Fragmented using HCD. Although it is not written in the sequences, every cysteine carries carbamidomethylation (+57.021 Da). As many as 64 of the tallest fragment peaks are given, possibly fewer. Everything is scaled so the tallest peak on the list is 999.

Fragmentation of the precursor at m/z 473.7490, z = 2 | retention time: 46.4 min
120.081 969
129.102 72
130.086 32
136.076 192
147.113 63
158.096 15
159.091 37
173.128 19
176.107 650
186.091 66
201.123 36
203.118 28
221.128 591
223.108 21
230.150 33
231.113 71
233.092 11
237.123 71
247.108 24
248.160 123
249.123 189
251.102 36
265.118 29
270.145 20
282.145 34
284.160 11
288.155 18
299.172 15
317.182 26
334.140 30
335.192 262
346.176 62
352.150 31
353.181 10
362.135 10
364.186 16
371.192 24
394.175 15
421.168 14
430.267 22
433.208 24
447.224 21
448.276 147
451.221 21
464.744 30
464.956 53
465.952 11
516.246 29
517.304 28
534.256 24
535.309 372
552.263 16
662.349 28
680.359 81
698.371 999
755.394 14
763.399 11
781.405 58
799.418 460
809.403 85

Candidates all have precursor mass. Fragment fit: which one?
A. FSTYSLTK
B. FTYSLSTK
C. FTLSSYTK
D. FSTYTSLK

FTYSLSTK, candidate B. The b and y ion matches total 4 for A, 8 for B, 5 for C and 3 for D.

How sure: very high
Peak identities: 147.113 -> y1, 248.160 -> y2, 335.192 -> y3, 448.276 -> y4, 535.309 -> y5, 698.371 -> y6, 799.418 -> y7, 249.123 -> b2, 129.102 -> y1-H2O, 130.086 -> y1-NH3, 230.150 -> y2-H2O, 317.182 -> y3-H2O, 430.267 -> y4-H2O, 680.359 -> y6-H2O, 781.405 -> y7-H2O, 231.113 -> b2-H2O, 394.175 -> b3-H2O, 221.128 -> a2, 464.744 -> prec-H2O++, 173.128 -> int SL-CO, 201.123 -> int SL, 223.108 -> int YS-CO, 233.092 -> int YS-H2O, 237.123 -> int TY-CO, 247.108 -> int TY-H2O, 251.102 -> int YS, 265.118 -> int TY, 270.145 -> int SLS-H2O, 288.155 -> int SLS, 334.140 -> int TYS-H2O, 346.176 -> int YSL-H2O, 352.150 -> int TYS, 364.186 -> int YSL, 451.221 -> int YSLS, 120.081 -> immonium F, 136.076 -> immonium Y